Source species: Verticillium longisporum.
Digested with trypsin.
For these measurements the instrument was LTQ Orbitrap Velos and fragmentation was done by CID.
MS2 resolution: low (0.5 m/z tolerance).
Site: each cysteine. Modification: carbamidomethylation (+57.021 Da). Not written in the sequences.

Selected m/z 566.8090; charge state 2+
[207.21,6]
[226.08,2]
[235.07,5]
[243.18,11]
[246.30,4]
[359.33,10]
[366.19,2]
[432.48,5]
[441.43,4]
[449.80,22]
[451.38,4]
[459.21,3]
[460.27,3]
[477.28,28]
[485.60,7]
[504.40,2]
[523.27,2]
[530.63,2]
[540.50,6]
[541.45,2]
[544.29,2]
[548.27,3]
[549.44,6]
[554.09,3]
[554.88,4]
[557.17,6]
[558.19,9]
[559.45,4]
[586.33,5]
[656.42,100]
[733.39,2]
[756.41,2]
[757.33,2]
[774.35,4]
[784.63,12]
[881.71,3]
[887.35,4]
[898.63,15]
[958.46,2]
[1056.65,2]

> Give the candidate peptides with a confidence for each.
SFNQPSIIAR - secure, 99%

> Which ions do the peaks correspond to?
246.30 = y2 | 359.33 = y3 | 559.45 = y5 | 656.42 = y6 | 784.63 = y7 | 898.63 = y8 | 449.80 = y8^2+ | 235.07 = b2 | 477.28 = b4 | 774.35 = b7 | 887.35 = b8 | 958.46 = b9 | 459.21 = b4-H2O | 460.27 = b4-NH3 | 557.17 = b5-NH3 | 756.41 = b7-H2O | 757.33 = b7-NH3 | 207.21 = a2 | 558.19 = prec-H2O^2+